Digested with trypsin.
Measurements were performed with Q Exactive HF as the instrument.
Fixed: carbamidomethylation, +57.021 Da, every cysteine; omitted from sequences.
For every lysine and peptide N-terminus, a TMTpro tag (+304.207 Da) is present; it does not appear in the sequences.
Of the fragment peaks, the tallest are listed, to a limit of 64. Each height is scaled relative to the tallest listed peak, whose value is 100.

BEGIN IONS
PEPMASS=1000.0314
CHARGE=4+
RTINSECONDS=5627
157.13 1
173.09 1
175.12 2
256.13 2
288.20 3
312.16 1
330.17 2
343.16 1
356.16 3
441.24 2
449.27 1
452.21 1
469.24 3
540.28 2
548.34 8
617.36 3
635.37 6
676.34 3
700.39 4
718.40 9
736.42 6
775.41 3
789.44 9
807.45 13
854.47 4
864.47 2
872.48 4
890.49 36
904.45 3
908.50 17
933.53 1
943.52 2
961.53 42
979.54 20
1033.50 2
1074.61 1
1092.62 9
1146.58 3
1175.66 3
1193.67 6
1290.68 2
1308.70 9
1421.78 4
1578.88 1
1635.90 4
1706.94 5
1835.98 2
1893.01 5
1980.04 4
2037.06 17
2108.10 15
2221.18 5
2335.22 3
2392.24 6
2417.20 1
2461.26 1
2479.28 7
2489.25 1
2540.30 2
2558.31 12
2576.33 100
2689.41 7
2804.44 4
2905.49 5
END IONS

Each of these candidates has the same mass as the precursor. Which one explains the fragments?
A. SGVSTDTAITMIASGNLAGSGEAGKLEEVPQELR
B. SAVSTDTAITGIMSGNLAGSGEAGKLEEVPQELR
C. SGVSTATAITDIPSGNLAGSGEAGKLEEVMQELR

Answer: C, SGVSTATAITDIPSGNLAGSGEAGKLEEVMQELR. b and y ions matched: 6 for A, 6 for B and 34 for C.

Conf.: 99%
Fragment assignments: y1 175.12; y2 288.20; y5 676.34; y6 775.41; y7 904.45; y8 1033.50; y9 1146.58; y10 1578.88; y11 1635.90; y12 1706.94; y13 1835.98; y14 1893.01; y15 1980.04; y16 2037.06; y17 2108.10; y18 2221.18; y19 2335.22; y20 2392.24; y21 2479.28; y22 2576.33; y23 2689.41; y24 2804.44; y25 2905.49; b2 449.27; b3 548.34; b4 635.37; b5 736.42; b6 807.45; b7 908.50; b8 979.54; b9 1092.62; b10 1193.67; b11 1308.70; b12 1421.78; y5-NH3^2+ 330.17; y21-H2O 2461.26; y22-H2O 2558.31; b4-H2O 617.36; b5-H2O 718.40; b6-H2O 789.44; b7-H2O 890.49; b8-H2O 961.53; b9-H2O 1074.61; b10-H2O 1175.66; b11-H2O 1290.68; int. TA 173.09; int. PSGN 356.16; int. PSGNL 469.24; int. PSGNLA 540.28